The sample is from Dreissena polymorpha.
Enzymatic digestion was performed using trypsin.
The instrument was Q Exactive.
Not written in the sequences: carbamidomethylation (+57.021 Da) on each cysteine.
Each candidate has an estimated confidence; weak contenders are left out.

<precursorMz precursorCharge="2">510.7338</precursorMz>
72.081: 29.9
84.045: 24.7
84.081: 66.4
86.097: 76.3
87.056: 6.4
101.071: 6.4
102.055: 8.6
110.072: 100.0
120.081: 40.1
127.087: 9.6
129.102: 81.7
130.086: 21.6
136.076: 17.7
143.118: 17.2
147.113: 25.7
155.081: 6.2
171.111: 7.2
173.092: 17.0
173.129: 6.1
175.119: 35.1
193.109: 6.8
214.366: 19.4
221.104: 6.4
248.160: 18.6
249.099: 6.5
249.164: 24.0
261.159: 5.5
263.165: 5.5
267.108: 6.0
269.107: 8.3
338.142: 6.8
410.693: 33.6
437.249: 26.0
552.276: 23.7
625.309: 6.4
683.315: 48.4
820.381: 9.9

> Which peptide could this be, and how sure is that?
{"AEHMDVYR": "99%"}

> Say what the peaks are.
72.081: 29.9 immonium V
84.045: 24.7 immonium E-H2O
84.081: 66.4 n/a
86.097: 76.3 n/a
87.056: 6.4 n/a
101.071: 6.4 n/a
102.055: 8.6 immonium E
110.072: 100.0 immonium H
120.081: 40.1 n/a
127.087: 9.6 n/a
129.102: 81.7 n/a
130.086: 21.6 n/a
136.076: 17.7 immonium Y
143.118: 17.2 n/a
147.113: 25.7 n/a
155.081: 6.2 n/a
171.111: 7.2 n/a
173.092: 17.0 a2
173.129: 6.1 n/a
175.119: 35.1 y1
193.109: 6.8 n/a
214.366: 19.4 n/a
221.104: 6.4 n/a
248.160: 18.6 n/a
249.099: 6.5 internal EH-H2O
249.164: 24.0 n/a
261.159: 5.5 n/a
263.165: 5.5 n/a
267.108: 6.0 internal EH
269.107: 8.3 internal HM
338.142: 6.8 b3
410.693: 33.6 y6++
437.249: 26.0 y3
552.276: 23.7 y4
625.309: 6.4 n/a
683.315: 48.4 y5
820.381: 9.9 y6

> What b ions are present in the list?
b3.

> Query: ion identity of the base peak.
What appears at m/z 110.072 is immonium H, namely the immonium ion of histidine.

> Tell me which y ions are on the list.
y1, y3, y4, y5 and y6.